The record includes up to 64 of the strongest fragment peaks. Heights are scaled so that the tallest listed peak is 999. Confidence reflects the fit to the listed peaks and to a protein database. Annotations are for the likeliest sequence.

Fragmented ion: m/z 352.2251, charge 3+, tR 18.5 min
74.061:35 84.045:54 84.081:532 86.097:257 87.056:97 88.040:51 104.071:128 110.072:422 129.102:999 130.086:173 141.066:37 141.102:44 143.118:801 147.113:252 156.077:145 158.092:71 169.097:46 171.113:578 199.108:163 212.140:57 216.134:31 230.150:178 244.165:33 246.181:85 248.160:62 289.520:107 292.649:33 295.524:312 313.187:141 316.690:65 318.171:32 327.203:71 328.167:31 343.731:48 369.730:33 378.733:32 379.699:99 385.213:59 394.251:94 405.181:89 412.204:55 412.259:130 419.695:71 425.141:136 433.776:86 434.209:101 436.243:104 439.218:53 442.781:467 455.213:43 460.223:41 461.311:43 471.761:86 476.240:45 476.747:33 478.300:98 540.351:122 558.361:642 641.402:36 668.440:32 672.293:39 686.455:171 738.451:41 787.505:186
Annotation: 74.061 = y1(2+), 84.081 = immonium K-NH3, 129.102 = y1-H2O, 130.086 = y1-NH3, 141.102 = int(AP-CO), 143.118 = a2, 147.113 = y1, 169.097 = int(AP), 171.113 = b2, 199.108 = int(PT), 212.140 = int(TK-H2O), 216.134 = int(SK), 230.150 = int(TK), 246.181 = y2, 295.524 = y8(3+), 313.187 = int(KPS), 327.203 = int(PTK), 343.731 = y6(2+), 394.251 = y7(2+), 433.776 = y8-H2O(2+), 442.781 = y8(2+), 461.311 = y4, 478.300 = y9(2+), 540.351 = y5-H2O, 558.361 = y5, 668.440 = y6-H2O, 686.455 = y6, 787.505 = y7
Candidate: VAPTKPSKVK
How sure: 0.99
Elemental formula: C48H87N13O13; Cleavages seen: 8 of 9; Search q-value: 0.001; From protein: Filamin-A (FLNA, P21333); Taxon: Homo sapiens; Measured neutral mass: 1053.653 Da

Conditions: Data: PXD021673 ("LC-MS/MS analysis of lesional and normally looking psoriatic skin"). Organism(s): Homo sapiens. Protein cleavage by trypsin. These are HCD spectra acquired on Q Exactive.